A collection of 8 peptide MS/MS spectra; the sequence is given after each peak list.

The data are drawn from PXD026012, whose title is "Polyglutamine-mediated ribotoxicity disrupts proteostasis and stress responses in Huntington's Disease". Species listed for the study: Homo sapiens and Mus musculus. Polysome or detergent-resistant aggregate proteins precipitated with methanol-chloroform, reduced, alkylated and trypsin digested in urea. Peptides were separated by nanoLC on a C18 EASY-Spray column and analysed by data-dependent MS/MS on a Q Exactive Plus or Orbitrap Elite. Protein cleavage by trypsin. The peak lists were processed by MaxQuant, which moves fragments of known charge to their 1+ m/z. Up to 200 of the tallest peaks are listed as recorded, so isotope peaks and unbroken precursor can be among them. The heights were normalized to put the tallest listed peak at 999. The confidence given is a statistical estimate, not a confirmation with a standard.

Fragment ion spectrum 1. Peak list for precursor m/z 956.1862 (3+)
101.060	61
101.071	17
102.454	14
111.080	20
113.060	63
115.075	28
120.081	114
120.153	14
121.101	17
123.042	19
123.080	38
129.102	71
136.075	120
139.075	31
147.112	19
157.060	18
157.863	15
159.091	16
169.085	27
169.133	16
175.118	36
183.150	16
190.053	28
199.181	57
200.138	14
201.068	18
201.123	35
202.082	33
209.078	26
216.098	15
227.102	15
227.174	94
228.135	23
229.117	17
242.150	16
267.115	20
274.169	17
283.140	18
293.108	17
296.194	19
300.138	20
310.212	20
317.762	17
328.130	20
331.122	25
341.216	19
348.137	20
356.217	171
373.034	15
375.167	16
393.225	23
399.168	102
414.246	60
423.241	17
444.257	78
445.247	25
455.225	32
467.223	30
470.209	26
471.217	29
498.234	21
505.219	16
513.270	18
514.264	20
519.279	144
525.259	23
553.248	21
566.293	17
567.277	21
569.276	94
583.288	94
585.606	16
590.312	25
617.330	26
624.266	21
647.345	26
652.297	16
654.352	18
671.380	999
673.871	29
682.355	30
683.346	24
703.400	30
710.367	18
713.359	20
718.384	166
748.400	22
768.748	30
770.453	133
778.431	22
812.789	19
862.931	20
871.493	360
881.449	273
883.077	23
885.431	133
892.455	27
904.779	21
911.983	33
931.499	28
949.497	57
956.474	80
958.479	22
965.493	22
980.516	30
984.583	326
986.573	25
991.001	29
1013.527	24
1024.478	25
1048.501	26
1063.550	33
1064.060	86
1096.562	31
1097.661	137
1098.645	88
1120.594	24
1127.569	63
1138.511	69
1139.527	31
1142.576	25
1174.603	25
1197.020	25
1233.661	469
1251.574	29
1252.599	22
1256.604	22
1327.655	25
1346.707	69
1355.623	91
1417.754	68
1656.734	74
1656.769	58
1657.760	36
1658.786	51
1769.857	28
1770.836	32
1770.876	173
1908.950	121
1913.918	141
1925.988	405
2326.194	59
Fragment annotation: 136.075 imm(Y), 159.091 imm(W), 175.118 y1, 199.181 a2, 227.174 b2, 331.122 internal TDN, 341.216 internal NII, 356.217 b3, 519.279 b4, 583.288 internal PWGEL, 654.352 y6-NH3, 671.380 y6, 770.453 y7, 871.493 y8, 984.583 y9, 1097.661 y10, 1656.769 b15, 1657.760 b15 M+1, 1769.857 b16
Sequences that fit: {"LLEYPGPWGELATDNIILTVPTANLR": "90%"}
Mods: none
From protein: TRPM8 channel-associated factor 1 (Tcaf1, Q8BNE1)
Species: Mus musculus
Stretches of unproven order: P5-N15, P21-L25

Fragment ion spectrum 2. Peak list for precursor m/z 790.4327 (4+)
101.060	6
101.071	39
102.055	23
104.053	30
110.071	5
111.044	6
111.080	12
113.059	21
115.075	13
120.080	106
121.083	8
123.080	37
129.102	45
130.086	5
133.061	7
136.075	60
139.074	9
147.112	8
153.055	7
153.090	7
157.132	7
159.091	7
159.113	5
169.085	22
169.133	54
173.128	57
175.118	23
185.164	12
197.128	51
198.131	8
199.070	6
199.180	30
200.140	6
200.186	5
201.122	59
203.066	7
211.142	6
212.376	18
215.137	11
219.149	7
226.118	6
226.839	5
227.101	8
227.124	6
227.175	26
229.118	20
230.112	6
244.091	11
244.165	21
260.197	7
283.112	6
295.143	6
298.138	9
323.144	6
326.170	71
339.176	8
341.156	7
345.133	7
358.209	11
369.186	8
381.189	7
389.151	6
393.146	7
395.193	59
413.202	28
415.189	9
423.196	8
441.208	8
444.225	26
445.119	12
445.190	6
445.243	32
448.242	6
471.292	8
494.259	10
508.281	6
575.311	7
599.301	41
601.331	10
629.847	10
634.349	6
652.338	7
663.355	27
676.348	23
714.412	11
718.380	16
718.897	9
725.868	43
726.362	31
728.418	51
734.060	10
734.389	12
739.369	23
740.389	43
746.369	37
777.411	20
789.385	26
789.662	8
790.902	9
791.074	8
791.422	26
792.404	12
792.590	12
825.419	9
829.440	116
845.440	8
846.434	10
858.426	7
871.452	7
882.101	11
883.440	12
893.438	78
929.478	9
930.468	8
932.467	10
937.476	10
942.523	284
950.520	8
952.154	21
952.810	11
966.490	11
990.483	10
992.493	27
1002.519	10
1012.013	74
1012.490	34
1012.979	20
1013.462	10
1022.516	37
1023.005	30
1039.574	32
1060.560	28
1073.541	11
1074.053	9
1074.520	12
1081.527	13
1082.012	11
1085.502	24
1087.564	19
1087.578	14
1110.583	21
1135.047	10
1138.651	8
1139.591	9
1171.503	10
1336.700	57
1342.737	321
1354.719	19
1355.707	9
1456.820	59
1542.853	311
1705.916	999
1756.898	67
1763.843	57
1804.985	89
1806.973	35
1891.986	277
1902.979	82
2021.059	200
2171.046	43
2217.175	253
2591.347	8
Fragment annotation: 102.055 imm(E), 120.080 imm(F), 121.083 imm(F) M+1, 136.075 imm(Y), 169.133 internal PV-CO, 175.118 y1, 197.128 internal PV, 198.131 internal PV M+1, 199.180 internal LL-CO, 201.122 a2, 211.142 internal LP, 215.137 internal TL, 227.175 internal LL, 229.118 b2, 326.170 internal PVE, 358.209 internal PFL, 413.202 internal PVES, 471.292 internal PFLL, 575.311 y5, 634.349 b11^2, 663.355 y13-NH3^2, 728.418 y14^2, 829.440 b7, 942.523 b8, 1002.519 y19-NH3^2, 1039.574 b9, 1060.560 y20^2, 1138.651 b10, 1336.700 b12-H2O, 1342.737 y13, 1354.719 b12, 1542.853 y15, 1705.916 y16, 1804.985 y17, 2021.059 y19, 2217.175 y21
Sequences that fit: {"DLDKPFLLPVESVYSIPGRGTVVTGTLER": "90%"}
Mods: none
From protein: Elongation factor Tu, mitochondrial (Tufm, Q8BFR5)
Species: Mus musculus
Stretches of unproven order: D1-L2, D3-L7, P17-T24, G25-E28

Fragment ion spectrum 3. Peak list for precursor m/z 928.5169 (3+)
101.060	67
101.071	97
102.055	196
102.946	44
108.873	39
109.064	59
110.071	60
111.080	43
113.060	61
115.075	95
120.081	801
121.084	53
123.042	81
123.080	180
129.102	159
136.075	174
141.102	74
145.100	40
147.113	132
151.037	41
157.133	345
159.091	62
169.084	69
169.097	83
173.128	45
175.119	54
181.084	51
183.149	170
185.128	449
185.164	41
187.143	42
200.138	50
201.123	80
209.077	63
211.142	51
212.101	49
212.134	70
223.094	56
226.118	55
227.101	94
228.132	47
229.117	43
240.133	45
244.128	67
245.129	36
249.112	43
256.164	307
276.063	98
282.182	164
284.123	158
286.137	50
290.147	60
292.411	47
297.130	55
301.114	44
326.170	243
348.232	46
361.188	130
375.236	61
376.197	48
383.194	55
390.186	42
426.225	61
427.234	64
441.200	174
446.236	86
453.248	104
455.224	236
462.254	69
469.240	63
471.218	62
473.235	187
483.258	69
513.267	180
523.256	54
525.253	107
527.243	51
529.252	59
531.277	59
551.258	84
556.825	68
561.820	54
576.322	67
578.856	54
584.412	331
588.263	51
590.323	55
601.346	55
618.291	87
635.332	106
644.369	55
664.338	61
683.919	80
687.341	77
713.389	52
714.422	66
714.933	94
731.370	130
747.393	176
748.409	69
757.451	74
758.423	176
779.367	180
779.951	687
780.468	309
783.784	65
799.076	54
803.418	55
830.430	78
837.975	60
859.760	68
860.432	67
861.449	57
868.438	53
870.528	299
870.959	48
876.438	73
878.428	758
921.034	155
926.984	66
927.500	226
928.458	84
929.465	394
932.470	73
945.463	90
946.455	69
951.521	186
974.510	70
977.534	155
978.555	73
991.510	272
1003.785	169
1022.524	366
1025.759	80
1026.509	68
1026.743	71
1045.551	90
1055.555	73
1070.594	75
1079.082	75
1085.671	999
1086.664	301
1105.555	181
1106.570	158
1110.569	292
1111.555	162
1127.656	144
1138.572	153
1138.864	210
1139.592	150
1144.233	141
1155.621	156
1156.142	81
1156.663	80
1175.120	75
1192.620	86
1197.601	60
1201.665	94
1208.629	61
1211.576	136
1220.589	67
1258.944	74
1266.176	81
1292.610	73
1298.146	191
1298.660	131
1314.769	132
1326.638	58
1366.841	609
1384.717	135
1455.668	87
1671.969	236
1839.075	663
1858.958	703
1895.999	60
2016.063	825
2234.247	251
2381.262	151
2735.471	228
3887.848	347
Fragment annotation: 120.081 imm(F), 121.084 imm(F) M+1, 129.102 y1-H2O, 136.075 imm(Y), 147.113 y1, 157.133 a2, 185.128 b2, 240.133 internal APA, 256.164 b3, 282.182 internal PLA, 286.137 internal AVD, 290.147 internal AAF, 326.170 internal DPI, 361.188 internal AAFA, 473.235 internal PIDF, 578.856 y11^2, 584.412 y5, 683.919 y13^2, 731.370 b8, 757.451 y14^2, 830.430 b9, 945.463 b10, 1085.671 y10, 1366.841 y13, 1839.075 y17
Sequences that fit: {"IAAFADAAVDPIDFPLAPAYAVPKVLK": "90%"}
Mods: none
From protein: Acetyl-CoA acetyltransferase, mitochondrial (Acat1, Q8QZT1)
Species: Mus musculus
Stretches of unproven order: I1-A2, F4-A8, P11-D13, P15-L16, P18-V22, P23-L26

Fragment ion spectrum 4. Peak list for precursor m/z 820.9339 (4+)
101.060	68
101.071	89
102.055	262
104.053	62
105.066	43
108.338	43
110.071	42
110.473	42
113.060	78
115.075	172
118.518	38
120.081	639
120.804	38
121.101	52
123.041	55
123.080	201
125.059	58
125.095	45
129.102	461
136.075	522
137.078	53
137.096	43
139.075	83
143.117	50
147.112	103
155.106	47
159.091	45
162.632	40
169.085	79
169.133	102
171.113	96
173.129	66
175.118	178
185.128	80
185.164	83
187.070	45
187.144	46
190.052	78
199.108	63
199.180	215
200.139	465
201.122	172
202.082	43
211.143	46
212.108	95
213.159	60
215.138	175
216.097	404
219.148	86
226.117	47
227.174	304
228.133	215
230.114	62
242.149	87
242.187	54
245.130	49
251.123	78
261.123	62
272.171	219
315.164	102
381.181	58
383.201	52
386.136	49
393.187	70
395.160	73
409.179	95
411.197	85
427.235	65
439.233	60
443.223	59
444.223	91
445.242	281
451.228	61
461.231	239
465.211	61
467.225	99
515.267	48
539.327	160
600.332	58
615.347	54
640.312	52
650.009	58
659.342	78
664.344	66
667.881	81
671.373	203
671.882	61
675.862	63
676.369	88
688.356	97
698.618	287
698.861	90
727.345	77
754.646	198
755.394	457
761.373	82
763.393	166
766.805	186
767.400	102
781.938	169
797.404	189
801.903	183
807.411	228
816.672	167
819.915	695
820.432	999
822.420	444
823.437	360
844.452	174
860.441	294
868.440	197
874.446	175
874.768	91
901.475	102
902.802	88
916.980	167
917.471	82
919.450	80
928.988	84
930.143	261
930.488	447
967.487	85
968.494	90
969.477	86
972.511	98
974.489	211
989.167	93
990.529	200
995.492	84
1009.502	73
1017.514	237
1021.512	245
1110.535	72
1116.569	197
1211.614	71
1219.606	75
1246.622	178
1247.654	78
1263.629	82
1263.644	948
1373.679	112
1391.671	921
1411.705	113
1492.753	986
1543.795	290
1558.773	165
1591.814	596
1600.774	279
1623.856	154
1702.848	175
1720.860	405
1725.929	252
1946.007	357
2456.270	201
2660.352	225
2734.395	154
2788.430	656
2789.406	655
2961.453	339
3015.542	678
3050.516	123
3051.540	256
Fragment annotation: 101.071 imm(Q), 102.055 a1, 104.053 imm(M), 120.081 imm(F), 175.118 y1, 242.149 y4-H2O^2, 272.171 y2, 315.164 internal LSN, 443.223 internal SNLQ, 515.267 b9-H2O^2, 615.347 b5, 659.342 b12-NH3^2, 816.672 prec-NH3^4, 860.441 y15^2, 916.980 y16^2, 972.511 b8-H2O, 990.529 b8, 1017.514 y18^2, 1116.569 b10-H2O, 1219.606 y22^2, 1246.622 y11-NH3, 1247.654 b11, 1263.644 y11, 1373.679 y12-H2O, 1492.753 y13, 1543.795 b14-H2O, 1591.814 y14, 1702.848 y15-NH3
Sequences that fit: {"EMLKLLDFGSLSNLQVTQPTVGM[Oxidation]NFKTPR": "90%"}
Mods: oxidation on M23
Stretches of unproven order: E1-L5, L6-D7, G9-L11, S12-N13, T17-Q18, P19-T27

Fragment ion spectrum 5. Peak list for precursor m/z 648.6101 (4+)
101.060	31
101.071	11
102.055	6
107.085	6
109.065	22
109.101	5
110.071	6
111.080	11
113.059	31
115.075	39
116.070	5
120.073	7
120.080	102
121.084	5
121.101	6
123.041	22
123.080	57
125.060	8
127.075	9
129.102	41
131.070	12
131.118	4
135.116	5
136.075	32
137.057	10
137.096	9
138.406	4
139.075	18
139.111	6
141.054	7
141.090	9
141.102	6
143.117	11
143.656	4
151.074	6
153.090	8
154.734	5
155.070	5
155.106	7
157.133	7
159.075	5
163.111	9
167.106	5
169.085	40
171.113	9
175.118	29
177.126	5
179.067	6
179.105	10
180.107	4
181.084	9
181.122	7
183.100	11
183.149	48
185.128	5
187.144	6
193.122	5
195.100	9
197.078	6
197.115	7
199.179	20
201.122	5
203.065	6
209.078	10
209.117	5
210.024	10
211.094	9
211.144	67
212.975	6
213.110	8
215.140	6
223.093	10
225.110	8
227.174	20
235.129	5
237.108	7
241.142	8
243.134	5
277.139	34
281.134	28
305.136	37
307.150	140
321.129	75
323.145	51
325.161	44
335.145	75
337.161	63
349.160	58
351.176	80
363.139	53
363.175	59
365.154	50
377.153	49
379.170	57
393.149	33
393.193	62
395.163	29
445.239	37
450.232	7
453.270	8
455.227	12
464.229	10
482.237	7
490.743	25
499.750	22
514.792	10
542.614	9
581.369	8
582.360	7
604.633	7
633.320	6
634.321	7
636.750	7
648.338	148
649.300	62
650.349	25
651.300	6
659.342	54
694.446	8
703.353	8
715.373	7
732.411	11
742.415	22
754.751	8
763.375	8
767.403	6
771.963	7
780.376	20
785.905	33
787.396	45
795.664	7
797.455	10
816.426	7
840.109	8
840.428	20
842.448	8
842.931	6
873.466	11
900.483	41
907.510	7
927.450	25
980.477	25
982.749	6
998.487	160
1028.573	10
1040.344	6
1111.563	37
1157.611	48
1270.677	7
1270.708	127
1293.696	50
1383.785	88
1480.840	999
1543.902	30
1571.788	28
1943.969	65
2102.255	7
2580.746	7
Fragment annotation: 101.071 imm(Q), 102.055 imm(E), 120.080 imm(F), 121.084 imm(F) M+1, 143.117 internal GL-CO, 157.133 internal AI-CO, 159.075 b2, 171.113 internal GL, 175.118 y1, 183.149 internal IP-CO, 185.128 internal AI, 199.179 internal LI-CO, 211.144 internal IP, 215.140 internal IE-CO, 227.174 internal LI, 243.134 internal IE, 445.239 b5, 453.270 internal PLIE, 455.227 b9-H2O^2, 464.229 b9^2, 490.743 b10-H2O^2, 499.750 b10^2, 514.792 y9^2, 659.342 y6, 694.446 internal PLIEKL, 732.411 y13-NH3^2, 780.376 b8, 787.396 y7, 797.455 y14^2, 900.483 y8, 927.450 b9, 980.477 b10-H2O, 998.487 b10, 1028.573 y9, 1111.563 b11, 1157.611 y10, 1270.708 y11, 1383.785 y12, 1480.840 y13
Sequences that fit: {"TGTGKTFSFAIPLIEKLQGGLQER": "99%"}
Mods: none
From protein: Nucleolar RNA helicase 2 (Ddx21, Q9JIK5)
Species: Mus musculus
Stretches of unproven order: T1-G2, T3-K5, T6-S8, G19-E23

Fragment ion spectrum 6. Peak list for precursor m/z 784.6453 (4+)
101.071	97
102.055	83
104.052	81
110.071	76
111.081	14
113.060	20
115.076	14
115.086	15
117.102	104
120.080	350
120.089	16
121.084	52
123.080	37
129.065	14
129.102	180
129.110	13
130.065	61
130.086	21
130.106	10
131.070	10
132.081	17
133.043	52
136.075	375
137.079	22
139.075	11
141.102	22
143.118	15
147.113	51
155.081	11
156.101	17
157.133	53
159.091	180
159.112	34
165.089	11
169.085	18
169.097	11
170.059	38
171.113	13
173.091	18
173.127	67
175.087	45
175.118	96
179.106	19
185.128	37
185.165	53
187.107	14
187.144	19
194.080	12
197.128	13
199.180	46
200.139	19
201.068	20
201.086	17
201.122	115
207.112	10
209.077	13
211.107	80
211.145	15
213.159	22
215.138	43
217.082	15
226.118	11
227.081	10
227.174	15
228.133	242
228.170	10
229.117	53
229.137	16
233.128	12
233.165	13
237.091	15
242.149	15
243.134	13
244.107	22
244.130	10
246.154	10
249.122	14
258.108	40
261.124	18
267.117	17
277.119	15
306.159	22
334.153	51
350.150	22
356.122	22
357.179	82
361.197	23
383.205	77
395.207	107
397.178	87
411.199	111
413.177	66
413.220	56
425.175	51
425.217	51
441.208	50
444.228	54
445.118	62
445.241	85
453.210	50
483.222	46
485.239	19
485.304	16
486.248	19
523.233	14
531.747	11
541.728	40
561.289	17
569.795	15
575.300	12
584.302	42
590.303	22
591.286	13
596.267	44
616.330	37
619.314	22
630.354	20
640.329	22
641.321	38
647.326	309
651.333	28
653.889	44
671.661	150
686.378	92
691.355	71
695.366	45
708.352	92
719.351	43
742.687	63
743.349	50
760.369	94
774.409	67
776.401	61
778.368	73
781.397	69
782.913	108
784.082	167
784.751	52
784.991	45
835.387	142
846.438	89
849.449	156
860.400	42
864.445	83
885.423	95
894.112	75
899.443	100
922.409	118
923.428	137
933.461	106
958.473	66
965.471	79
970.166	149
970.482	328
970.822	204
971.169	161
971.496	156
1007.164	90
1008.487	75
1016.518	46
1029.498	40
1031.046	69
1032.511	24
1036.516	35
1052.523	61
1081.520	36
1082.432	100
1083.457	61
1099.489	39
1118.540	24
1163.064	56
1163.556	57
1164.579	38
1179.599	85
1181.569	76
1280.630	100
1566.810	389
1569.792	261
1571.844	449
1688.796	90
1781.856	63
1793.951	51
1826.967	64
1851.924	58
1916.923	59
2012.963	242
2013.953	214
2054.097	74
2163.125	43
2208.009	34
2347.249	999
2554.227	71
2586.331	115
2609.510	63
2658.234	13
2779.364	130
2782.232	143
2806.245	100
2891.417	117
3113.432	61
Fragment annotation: 101.071 imm(Q), 102.055 imm(E), 104.052 imm(M), 120.080 imm(F), 121.084 imm(F) M+1, 133.043 imm(C(cam)), 159.091 imm(W), 175.118 y1, 200.139 a2, 211.107 b2-NH3, 228.133 b2, 229.137 b2 M+1, 357.179 b3, 361.197 y2, 541.728 y9^2, 584.302 b5, 590.303 y4, 647.326 y5, 760.369 y6-H2O, 778.368 y6, 835.387 y7, 894.112 y22^3, 922.409 y8, 970.166 y24^3, 1082.432 y9, 1163.064 y19^2, 1163.556 y19^2 M+1, 1179.599 b20^2, 1793.951 b15, 2054.097 b17, 2779.364 y23, 2891.417 y24-NH3
Sequences that fit: {"VQEVQQVSTNKRPLWFIC[Carbamidomethyl]SGMGTQWR": "90%"}
Mods: carbamidomethylation on C18
From protein: Fatty acid synthase (Fasn, P19096)
Species: Mus musculus
Stretches of unproven order: V1-Q2, Q6-V7, S8-W15, F16-I17, T23-Q24

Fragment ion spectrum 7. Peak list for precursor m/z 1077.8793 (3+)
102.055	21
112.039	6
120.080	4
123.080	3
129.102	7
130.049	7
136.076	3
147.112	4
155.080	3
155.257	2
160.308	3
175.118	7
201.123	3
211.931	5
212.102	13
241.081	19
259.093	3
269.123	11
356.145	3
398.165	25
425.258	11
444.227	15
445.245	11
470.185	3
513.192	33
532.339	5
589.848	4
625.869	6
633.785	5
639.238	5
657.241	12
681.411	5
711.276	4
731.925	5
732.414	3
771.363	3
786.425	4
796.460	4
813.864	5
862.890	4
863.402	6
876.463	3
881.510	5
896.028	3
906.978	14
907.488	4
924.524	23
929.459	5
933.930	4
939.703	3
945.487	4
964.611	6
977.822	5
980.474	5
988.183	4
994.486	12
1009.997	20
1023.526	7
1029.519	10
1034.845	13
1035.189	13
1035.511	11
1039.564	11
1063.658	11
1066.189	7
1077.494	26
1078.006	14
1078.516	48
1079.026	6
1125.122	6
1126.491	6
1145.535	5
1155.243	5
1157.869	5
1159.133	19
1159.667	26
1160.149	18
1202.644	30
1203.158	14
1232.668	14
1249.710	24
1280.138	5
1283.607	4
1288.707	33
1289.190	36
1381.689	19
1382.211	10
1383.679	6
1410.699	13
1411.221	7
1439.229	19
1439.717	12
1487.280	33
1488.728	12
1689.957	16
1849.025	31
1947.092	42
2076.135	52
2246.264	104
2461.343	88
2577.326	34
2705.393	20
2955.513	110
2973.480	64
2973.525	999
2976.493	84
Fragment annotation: 102.055 a1, 130.049 b1, 155.080 internal PG, 175.118 y1, 212.102 internal PGG, 241.081 b2-H2O, 259.093 b2, 269.123 internal PGGG, 356.145 b3, 398.165 internal PGGGE, 425.258 y3, 470.185 b5, 513.192 internal PGGGED, 532.339 y9^2, 589.848 y10^2, 681.411 y5, 731.925 y13^2, 924.524 y17^2, 964.611 y8, 1063.658 y9, 1159.133 y22^2, 1202.644 y23^2, 1249.710 y11, 1288.707 y25^2, 1381.689 y27^2, 1487.280 y30^2, 1689.957 y15, 1947.092 y18, 2076.135 y19, 2246.264 y21, 2461.343 y24, 2705.393 y26, 2955.513 y30-H2O, 2973.525 y30
Sequences that fit: {"[Acetyl]-SEPGGGEDGSAGLEVSAVQNVADVAVLQKHLR": "90%"}
Mods: acetylation on the N-terminus
Stretches of unproven order: G12-L13, S16-A17, V18-Q19, N20-V21, A25-L27, Q28-K29, H30-L31

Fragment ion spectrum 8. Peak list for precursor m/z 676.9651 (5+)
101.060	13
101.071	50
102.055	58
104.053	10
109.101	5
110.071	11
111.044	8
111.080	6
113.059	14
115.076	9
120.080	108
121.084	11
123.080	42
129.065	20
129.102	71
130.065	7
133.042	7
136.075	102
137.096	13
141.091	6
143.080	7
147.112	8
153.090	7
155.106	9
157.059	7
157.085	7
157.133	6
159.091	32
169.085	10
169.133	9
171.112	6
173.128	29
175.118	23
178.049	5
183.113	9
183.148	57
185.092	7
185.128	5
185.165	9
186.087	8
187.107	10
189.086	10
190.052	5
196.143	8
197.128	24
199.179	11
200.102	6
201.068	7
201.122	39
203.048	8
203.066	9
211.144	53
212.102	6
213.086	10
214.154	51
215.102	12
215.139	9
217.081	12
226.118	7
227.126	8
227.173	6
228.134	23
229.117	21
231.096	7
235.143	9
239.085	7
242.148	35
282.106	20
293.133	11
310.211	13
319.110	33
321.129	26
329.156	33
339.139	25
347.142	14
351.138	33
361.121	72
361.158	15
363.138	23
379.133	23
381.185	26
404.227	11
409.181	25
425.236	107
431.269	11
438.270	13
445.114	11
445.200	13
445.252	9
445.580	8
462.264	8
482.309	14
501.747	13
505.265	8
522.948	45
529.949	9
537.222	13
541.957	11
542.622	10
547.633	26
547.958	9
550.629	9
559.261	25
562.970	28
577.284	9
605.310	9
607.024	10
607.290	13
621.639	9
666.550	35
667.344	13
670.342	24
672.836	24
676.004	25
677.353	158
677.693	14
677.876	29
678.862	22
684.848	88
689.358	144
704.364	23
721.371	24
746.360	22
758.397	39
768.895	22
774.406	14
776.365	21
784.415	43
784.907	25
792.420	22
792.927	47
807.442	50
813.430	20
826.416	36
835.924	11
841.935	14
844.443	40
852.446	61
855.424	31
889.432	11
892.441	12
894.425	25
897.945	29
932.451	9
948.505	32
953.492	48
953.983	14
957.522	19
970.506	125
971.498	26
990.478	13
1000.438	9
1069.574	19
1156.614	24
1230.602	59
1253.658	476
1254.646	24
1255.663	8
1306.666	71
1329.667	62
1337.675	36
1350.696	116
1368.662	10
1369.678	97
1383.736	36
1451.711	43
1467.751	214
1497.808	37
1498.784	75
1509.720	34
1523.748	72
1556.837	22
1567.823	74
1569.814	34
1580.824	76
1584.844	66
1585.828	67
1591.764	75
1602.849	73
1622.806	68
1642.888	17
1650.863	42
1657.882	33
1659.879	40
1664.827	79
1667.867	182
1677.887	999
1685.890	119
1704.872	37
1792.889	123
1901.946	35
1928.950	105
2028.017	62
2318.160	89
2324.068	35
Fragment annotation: 101.071 a1, 110.071 imm(H), 136.075 imm(Y), 143.080 internal AA, 157.133 internal IA-CO, 173.128 internal SI-CO, 175.118 y1, 183.113 internal SI-H2O, 183.148 internal IP-CO, 185.092 internal PS, 185.128 internal IA, 187.107 internal SV, 189.086 internal ST, 201.122 internal SI, 203.066 internal DS, 211.144 internal IP, 213.086 internal DP, 214.154 a2, 215.102 internal VD, 228.134 internal LN, 229.117 internal ID, 242.148 b2, 310.211 internal PLV, 404.227 y7^2, 425.236 internal PLVD, 431.269 y3, 462.264 b9-NH3^2, 684.848 y12^2, 792.927 b15-H2O^2, 807.442 y7, 852.446 b16^2, 948.505 b18-H2O^2, 957.522 b18^2, 970.506 y8, 1069.574 y9, 1156.614 y10, 1253.658 y11, 1369.678 y25-H2O^2, 1467.751 y13, 1497.808 b14-H2O, 1498.784 b14-NH3, 1580.824 y14, 1584.844 b15-H2O, 1585.828 b15-NH3, 1602.849 b15, 1659.879 y15-H2O, 1677.887 y15, 1685.890 b16-H2O
Sequences that fit: {"QIAAKIDSIPHLNNSTPLVDPSVYGYGVQKR": "90%"}
Mods: none
Stretches of unproven order: Q1-I2, A3-S15, G25-V28, Q29-K30